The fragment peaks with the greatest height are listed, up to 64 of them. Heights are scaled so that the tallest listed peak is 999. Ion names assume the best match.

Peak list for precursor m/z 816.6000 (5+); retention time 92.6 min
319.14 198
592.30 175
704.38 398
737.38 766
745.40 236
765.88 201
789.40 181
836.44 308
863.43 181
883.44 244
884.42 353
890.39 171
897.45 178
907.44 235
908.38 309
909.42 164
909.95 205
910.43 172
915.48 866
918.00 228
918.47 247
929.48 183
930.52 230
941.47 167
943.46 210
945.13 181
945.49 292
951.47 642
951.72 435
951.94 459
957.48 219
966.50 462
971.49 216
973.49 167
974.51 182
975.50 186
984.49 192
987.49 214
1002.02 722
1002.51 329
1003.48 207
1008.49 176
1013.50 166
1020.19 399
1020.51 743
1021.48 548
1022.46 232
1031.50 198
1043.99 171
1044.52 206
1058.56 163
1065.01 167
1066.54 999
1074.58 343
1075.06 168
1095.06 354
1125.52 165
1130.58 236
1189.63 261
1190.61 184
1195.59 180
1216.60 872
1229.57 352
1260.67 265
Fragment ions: 704.38 [y6]; 1189.63 [y10]; 1260.67 [y11]; 915.48 [y16²⁺]; 1130.58 [y20²⁺]; 863.43 [y23³⁺]; 1020.19 [y27³⁺]; 908.38 [b7]; 1021.48 [b8]; 910.43 [b15²⁺]; 1125.52 [b19²⁺]; 1020.51 [y18-H2O²⁺]; 1229.57 [b10-H2O]
Hits: {"M(ox)EPENKYLPELMAEKDSLDPSFTHAMQLLSVEIEK": "60%"}
Neutral mass: 4077.964 Da

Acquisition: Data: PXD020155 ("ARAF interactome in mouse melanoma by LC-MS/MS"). Sampled organism(s): Mus musculus. The sample: strain: NRAS-mutated mouse melanoma cells; material: cultured melanoma cells; medium: HAM F-12 with 10% fetal bovine serum; extract: anti-ARAF immunoprecipitation, on-bead tryptic digest. The peptides come from proteins digested with trypsin. Acquisition details: instrument Q Exactive HF-X, fragmentation HCD.